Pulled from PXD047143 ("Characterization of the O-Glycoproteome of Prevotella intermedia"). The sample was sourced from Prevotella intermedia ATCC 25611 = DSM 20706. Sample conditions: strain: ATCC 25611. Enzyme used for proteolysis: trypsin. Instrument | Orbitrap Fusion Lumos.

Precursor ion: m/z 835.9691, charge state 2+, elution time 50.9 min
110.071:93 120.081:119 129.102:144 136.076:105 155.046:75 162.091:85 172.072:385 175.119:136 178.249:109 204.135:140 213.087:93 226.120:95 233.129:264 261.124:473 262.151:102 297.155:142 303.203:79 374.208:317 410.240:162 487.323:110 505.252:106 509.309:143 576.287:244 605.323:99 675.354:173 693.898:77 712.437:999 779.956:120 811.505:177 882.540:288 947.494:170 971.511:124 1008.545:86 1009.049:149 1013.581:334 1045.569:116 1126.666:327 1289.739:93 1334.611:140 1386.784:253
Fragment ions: 204.135 -> y2, 303.203 -> y3, 487.323 -> y5, 712.437 -> y7, 811.505 -> y8, 882.540 -> y9, 1013.581 -> y10, 1126.666 -> y11, 1289.739 -> y12, 1386.784 -> y13, 693.898 -> y13 2+, 172.072 -> b2, 129.102 -> y1-H2O, 155.046 -> b2-NH3, 226.120 -> PQ internal, 233.129 -> PY-CO internal, 261.124 -> PY internal, 297.155 -> PQA internal, 374.208 -> IPY internal, 410.240 -> PQAL internal, 505.252 -> PYLM internal, 509.309 -> PQALV internal, 576.287 -> PYLMA internal, 675.354 -> PYLMAV internal, 136.076 -> Y immonium
Suggested sequence: GNIPYLMAVPQALVGK
Chance of being right: 99%
Competing matches: -
Modified residues: none
Chemical formula: C77H127N19O20S
Monoisotopic mass: 1669.9225 Da
Matched intensity: 77%
Precursor neutral mass: 1669.924 Da
Specificity: one end was not made by the enzyme
Order not shown by the fragments: G1-N2, P10-Q11, A12-L13, G15-K16